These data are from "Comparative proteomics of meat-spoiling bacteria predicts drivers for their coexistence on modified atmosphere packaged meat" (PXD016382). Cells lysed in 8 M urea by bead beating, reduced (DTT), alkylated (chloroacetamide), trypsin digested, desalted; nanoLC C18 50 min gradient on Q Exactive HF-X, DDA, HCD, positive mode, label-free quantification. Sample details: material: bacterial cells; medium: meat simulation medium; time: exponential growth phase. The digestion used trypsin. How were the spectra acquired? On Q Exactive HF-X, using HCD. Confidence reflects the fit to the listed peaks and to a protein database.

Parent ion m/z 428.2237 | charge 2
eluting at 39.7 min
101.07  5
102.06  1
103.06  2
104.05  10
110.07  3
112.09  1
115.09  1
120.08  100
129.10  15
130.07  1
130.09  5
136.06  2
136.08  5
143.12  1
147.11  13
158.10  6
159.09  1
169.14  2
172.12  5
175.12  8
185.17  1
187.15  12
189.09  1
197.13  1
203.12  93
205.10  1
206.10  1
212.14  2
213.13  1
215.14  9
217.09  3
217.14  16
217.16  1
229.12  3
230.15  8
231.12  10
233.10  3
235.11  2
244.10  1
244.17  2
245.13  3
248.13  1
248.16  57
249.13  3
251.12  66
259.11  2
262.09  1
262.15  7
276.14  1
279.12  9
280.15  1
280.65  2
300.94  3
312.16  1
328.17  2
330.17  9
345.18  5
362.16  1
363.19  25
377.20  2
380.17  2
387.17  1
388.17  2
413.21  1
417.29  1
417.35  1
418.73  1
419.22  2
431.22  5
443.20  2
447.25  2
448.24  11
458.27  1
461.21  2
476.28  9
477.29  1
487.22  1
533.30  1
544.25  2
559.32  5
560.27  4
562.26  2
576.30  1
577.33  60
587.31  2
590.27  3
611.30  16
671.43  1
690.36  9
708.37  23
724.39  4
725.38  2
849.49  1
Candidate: FMTIDTK [99%]
Mass error: +14.1 ppm
Matched intensity: 64%
Cleavages seen: 6 of 6
Measured neutral mass: 854.433 Da
Marked peaks: y1 at 147.11 | y2 at 248.16 | y3 at 363.19 | y4 at 476.28 | y5 at 577.33 | y6 at 708.37 | b2 at 279.12 | b3 at 380.17 | y1-H2O at 129.10 | y1-NH3 at 130.09 | y2-H2O at 230.15 | y3-H2O at 345.18 | y4-H2O at 458.27 | y5-H2O at 559.32 | y6-H2O at 690.36 | b3-H2O at 362.16 | b5-H2O at 590.27 | a2 at 251.12 | parent-H2O^2+ at 419.22 | internal TI-CO at 187.15 | internal DT-CO at 189.09 | internal TI-H2O at 197.13 | internal MT-CO at 205.10 | internal TI at 215.14 | internal DT at 217.09 | internal ID at 229.12 | internal MT at 233.10 | internal TID-H2O at 312.16 | internal TID at 330.17 | internal TIDT at 431.22 | internal MTID at 461.21 | M immonium at 104.05 | F immonium at 120.08